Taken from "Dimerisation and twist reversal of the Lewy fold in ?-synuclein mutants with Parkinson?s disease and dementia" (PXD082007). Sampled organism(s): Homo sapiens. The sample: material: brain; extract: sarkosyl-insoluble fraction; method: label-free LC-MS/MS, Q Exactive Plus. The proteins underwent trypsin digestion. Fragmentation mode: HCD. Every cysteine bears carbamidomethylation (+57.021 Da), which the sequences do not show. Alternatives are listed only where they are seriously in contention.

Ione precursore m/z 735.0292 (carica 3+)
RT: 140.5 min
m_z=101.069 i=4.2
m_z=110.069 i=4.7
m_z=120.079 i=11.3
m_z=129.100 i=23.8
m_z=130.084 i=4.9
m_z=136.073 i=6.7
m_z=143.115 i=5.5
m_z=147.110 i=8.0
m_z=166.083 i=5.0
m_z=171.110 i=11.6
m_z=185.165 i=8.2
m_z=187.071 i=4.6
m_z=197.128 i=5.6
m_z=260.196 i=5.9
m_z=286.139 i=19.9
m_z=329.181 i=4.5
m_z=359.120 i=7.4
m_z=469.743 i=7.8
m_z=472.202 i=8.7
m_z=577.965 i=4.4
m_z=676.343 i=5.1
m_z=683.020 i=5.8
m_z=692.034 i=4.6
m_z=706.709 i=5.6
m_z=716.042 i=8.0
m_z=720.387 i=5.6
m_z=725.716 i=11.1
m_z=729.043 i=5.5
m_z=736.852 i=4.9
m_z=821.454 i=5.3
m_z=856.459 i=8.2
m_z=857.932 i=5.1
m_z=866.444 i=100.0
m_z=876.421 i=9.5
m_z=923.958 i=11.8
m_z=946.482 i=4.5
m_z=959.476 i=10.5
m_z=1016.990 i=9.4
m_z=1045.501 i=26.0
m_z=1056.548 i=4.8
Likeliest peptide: LGDADPNFDRLIAECQQLK
Conf.: 99%
Modifications: only the fixed ones
Precursor error: -3.7 ppm
Explained intensity: 65%
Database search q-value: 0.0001
Species: Homo sapiens
Neutral mass: 2202.066 Da
Order not shown by the fragments: P6-I12, A13-E14, C15-Q17
Peak assignments:
866.444  y14++
1045.501  y18++
286.139  b3
923.958  y15++
171.110  b2
120.079  Imm-F
959.476  y16++
876.421  y7
1016.990  y17++
472.202  b5
147.110  y1
359.120  internal GDAD
260.196  y2
143.115  a2
857.932  y14-NH3++
676.343  y5
130.084  y1-NH3
187.071  internal DA
101.069  Imm-Q